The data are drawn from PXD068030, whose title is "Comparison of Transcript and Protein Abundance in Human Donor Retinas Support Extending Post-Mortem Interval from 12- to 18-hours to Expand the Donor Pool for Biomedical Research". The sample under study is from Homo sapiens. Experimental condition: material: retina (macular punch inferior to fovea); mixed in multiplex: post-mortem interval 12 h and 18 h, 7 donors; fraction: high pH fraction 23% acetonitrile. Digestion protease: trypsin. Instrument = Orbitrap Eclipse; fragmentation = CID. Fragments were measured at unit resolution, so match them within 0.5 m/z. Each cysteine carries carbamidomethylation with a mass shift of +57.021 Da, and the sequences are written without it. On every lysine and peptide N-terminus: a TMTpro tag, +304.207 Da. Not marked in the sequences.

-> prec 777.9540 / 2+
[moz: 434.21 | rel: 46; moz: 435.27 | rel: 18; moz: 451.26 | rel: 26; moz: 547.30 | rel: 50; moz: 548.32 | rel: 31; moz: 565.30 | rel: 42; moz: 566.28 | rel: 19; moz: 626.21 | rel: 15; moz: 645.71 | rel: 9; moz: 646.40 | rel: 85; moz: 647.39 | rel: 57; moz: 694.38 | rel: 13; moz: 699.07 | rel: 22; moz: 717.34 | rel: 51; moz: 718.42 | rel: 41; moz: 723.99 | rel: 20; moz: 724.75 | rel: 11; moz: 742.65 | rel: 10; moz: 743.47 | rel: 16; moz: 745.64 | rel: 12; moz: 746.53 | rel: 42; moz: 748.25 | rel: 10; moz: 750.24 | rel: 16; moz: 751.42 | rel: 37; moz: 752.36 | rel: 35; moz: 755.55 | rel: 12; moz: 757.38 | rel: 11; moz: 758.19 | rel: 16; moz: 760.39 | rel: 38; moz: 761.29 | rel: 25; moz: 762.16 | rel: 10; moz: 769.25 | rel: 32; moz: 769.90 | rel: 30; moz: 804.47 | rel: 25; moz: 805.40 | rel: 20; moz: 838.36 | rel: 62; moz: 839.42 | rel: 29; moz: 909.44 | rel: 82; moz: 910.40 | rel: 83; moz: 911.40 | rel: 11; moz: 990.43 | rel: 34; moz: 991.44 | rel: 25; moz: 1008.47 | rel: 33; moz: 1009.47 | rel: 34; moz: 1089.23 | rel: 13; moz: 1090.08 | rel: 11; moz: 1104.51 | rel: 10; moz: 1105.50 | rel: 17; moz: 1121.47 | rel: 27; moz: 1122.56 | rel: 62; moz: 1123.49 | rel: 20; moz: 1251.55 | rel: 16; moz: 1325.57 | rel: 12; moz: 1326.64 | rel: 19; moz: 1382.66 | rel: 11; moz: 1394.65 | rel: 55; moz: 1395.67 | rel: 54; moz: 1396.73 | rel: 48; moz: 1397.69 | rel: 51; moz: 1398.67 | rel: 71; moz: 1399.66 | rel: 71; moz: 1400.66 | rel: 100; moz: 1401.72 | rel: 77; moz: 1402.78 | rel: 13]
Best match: ELVASGENK
Estimated probability: 99%
Calculated mass: 1553.8910 Da | Mass error: +1.6 ppm | Intensity explained: 34% | Cleavages seen: 8 of 8 | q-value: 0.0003 | Observed mass: 1553.893 Da | Order not fixed by the main ion series: none
What each peak is:
[moz: 434.21 | rel: 46 | annotation: b1; moz: 435.27 | rel: 18 | annotation: b1 isotope; moz: 451.26 | rel: 26 | annotation: y1; moz: 547.30 | rel: 50 | annotation: b2; moz: 548.32 | rel: 31 | annotation: ?; moz: 565.30 | rel: 42 | annotation: y2; moz: 566.28 | rel: 19 | annotation: y2 isotope; moz: 626.21 | rel: 15 | annotation: ?; moz: 645.71 | rel: 9 | annotation: ?; moz: 646.40 | rel: 85 | annotation: b3; moz: 647.39 | rel: 57 | annotation: ?; moz: 694.38 | rel: 13 | annotation: y3; moz: 699.07 | rel: 22 | annotation: ?; moz: 717.34 | rel: 51 | annotation: b4; moz: 718.42 | rel: 41 | annotation: ?; moz: 723.99 | rel: 20 | annotation: ?; moz: 724.75 | rel: 11 | annotation: ?; moz: 742.65 | rel: 10 | annotation: ?; moz: 743.47 | rel: 16 | annotation: ?; moz: 745.64 | rel: 12 | annotation: ?; moz: 746.53 | rel: 42 | annotation: ?; moz: 748.25 | rel: 10 | annotation: ?; moz: 750.24 | rel: 16 | annotation: ?; moz: 751.42 | rel: 37 | annotation: y4; moz: 752.36 | rel: 35 | annotation: ?; moz: 755.55 | rel: 12 | annotation: ?; moz: 757.38 | rel: 11 | annotation: ?; moz: 758.19 | rel: 16 | annotation: ?; moz: 760.39 | rel: 38 | annotation: ?; moz: 761.29 | rel: 25 | annotation: ?; moz: 762.16 | rel: 10 | annotation: ?; moz: 769.25 | rel: 32 | annotation: parent-H2O^2+; moz: 769.90 | rel: 30 | annotation: ?; moz: 804.47 | rel: 25 | annotation: b5; moz: 805.40 | rel: 20 | annotation: ?; moz: 838.36 | rel: 62 | annotation: y5; moz: 839.42 | rel: 29 | annotation: y5 isotope; moz: 909.44 | rel: 82 | annotation: y6; moz: 910.40 | rel: 83 | annotation: ?; moz: 911.40 | rel: 11 | annotation: ?; moz: 990.43 | rel: 34 | annotation: b7; moz: 991.44 | rel: 25 | annotation: ?; moz: 1008.47 | rel: 33 | annotation: y7; moz: 1009.47 | rel: 34 | annotation: ?; moz: 1089.23 | rel: 13 | annotation: ?; moz: 1090.08 | rel: 11 | annotation: ?; moz: 1104.51 | rel: 10 | annotation: b8; moz: 1105.50 | rel: 17 | annotation: ?; moz: 1121.47 | rel: 27 | annotation: y8; moz: 1122.56 | rel: 62 | annotation: ?; moz: 1123.49 | rel: 20 | annotation: ?; moz: 1251.55 | rel: 16 | annotation: ?; moz: 1325.57 | rel: 12 | annotation: ?; moz: 1326.64 | rel: 19 | annotation: ?; moz: 1382.66 | rel: 11 | annotation: ?; moz: 1394.65 | rel: 55 | annotation: ?; moz: 1395.67 | rel: 54 | annotation: ?; moz: 1396.73 | rel: 48 | annotation: ?; moz: 1397.69 | rel: 51 | annotation: ?; moz: 1398.67 | rel: 71 | annotation: ?; moz: 1399.66 | rel: 71 | annotation: ?; moz: 1400.66 | rel: 100 | annotation: ?; moz: 1401.72 | rel: 77 | annotation: ?; moz: 1402.78 | rel: 13 | annotation: ?]